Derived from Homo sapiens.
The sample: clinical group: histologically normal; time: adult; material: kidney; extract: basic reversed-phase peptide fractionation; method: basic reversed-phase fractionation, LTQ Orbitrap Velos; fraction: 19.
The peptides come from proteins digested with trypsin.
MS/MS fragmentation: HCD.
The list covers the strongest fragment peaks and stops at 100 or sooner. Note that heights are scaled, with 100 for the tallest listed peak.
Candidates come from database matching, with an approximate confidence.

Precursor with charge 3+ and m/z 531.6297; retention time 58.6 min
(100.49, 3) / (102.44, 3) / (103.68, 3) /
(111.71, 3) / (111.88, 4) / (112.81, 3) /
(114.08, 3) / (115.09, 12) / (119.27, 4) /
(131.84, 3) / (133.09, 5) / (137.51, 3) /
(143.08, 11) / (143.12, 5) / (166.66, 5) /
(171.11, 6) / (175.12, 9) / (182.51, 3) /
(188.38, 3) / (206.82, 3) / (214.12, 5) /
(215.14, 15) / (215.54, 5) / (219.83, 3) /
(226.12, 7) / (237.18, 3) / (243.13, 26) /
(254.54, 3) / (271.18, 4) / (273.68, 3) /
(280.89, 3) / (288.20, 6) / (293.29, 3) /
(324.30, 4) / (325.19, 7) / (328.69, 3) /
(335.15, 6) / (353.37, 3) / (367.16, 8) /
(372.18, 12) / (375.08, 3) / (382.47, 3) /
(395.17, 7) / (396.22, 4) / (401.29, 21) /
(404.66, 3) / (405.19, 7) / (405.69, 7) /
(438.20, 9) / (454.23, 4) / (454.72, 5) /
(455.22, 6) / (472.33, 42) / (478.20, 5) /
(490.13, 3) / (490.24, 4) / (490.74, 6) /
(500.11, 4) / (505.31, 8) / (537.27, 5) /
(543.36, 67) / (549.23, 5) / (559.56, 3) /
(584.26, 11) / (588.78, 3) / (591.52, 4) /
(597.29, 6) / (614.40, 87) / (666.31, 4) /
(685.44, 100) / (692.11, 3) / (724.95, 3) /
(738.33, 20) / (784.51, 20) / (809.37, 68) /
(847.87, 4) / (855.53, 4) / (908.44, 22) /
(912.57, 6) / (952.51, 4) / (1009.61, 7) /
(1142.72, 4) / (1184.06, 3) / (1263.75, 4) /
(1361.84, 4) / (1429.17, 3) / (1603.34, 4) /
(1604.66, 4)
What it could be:
1. LEQ[Deamidated]PDPGAVAAAAILR (prob. 0.99)
Calculated monoisotopic mass: 1591.8570 Da
Backbone bonds with an ion: 13 of 15
From protein: Triokinase/FMN cyclase (TKFC, Q3LXA3)
Position in protein: 552-567
Organism: Homo sapiens
Observed mass: 1591.867 Da
Residues the ladder does not order: L1-E2, P4-D5
Assigned peaks:
y(1): 175.12
y(2): 288.20
y(3): 401.29
y(4): 472.33
y(5): 543.36
y(6): 614.40
y(7): 685.44
y(8): 784.51
y(10): 912.57
y(11): 1009.61
y(11)(2+): 505.31
b(2): 243.13
b(3): 372.18
b(5): 584.26
b(7): 738.33
b(8): 809.37
b(9): 908.44
y(2)-17: 271.18
a(2): 215.14
int AA-28: 115.09
int AA: 143.08
int AV-28: 143.12
int AV: 171.11
int AAA: 214.12
int PGA: 226.12
int PGAV: 325.19
int PDPG: 367.16
int PGAVA: 396.22
int PDPGA: 438.20
int PDPGAV: 537.27